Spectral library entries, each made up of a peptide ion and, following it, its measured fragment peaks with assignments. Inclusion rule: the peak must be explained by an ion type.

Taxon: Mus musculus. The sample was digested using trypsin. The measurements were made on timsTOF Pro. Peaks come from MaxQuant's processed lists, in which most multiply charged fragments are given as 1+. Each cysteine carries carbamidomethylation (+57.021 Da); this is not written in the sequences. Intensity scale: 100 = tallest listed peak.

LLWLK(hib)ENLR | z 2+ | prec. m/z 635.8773
- [199.18,1] [a2]
- [413.25,9] [b3]
- [498.35,4] [a4]
- [526.34,3] [b4]
- [531.29,19] [y4]
- [570.33,1] [y8-H2O^2+]
- [728.39,1] [y5-NH3]
- [740.47,6] [b5]
- [745.42,51] [y5]
- [840.49,2] [y6-H2O]
- [841.48,2] [y6-NH3]
- [858.50,57] [y6]
- [1027.56,14] [y7-NH3]
- [1044.58,100] [y7]
- [1157.67,9] [y8]
- [1270.75,49] [precursor]
Confidence: 90%